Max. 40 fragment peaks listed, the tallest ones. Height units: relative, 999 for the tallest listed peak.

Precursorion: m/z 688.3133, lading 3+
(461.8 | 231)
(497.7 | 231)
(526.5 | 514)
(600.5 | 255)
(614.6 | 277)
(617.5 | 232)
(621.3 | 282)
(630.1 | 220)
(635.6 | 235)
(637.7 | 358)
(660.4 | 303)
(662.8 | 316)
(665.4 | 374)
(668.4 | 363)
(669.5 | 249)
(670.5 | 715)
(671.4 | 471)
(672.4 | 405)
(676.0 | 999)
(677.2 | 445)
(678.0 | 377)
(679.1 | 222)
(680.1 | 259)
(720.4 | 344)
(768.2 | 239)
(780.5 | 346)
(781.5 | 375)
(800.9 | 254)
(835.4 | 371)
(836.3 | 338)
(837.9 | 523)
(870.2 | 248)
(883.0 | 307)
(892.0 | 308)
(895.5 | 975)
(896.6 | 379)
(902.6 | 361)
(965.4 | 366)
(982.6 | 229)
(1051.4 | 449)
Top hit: LGDGDYVDFSVDYNLENK, 90%
Formula: C91H131N21O34 | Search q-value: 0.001 | Protein match: Precursor of the S-layer proteins (slpA, Q183M8) | Residues: 99-116 | Taxon: Clostridioides difficile | Order not shown by the fragments: L1-Y6, S10-V11, N14-K18
Identified fragments: 895.5 is y7, 526.5 is b10-H2O^2, 896.6 is y7 iso1, 835.4 is b8, 780.5 is y6, 720.4 is b7, 621.3 is b6, 617.5 is y5, 982.6 is b9

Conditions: The sample derives from Clostridioides difficile 050-P50-2011. Sample conditions: material: cells (cytoplasmic proteome); genotype: wild type; treatment: low iron; dose: 0.2 µM iron; time: exponential growth phase; medium: Clostridium difficile minimal medium (CDMM). Protein cleavage by trypsin. The fragmentation method was CID, and the measurements were made on LTQ Orbitrap Elite. Fragment masses are of low resolution, good to about 0.5 m/z.